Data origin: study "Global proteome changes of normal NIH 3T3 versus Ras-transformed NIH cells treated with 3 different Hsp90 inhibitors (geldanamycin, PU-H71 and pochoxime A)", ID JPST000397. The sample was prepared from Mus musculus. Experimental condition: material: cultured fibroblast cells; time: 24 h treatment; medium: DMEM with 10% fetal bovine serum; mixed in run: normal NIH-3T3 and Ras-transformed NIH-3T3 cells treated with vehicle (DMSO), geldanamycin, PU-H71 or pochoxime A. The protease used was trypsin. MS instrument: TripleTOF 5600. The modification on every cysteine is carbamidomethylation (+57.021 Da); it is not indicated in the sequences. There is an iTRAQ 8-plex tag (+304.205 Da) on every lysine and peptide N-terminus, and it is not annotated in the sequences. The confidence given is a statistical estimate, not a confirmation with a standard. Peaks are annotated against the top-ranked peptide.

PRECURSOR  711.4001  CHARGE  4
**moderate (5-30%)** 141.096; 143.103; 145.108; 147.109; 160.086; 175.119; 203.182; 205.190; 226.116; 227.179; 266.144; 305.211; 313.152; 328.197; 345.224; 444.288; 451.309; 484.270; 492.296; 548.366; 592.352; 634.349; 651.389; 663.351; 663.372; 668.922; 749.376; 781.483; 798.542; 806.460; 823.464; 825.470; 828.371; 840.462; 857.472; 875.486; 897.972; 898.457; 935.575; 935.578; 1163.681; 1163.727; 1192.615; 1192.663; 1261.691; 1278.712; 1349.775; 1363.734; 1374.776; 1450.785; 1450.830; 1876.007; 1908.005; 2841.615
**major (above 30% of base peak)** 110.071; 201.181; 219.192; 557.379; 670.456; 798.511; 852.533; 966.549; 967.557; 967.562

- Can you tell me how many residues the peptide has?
  A total of 20 residues.

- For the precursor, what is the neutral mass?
  It comes to 2841.571 Da, via (m/z − 1.00728) × 4.

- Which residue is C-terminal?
  R, arginine.

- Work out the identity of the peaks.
  175.119 y1
345.224 y3
444.288 y4
557.379 y5
670.456 y6
798.511 y7
935.578 y8
1163.681 y10
1278.712 y11
1349.775 y12
1450.785 y13
484.270 y13^3+
1876.007 y17
852.533 b2
967.562 b3
1192.663 b5
840.462 b10^2+
897.972 b11^2+
1908.005 b12
328.197 y3-17
781.483 y7-17
1261.691 b6-18
1374.776 b7-18
226.116 internal PQ
313.152 internal PQS
110.071 Imm-H
305.211 tag ion

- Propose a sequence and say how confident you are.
    KDDPQSITADDLHQLLVVAR [99%]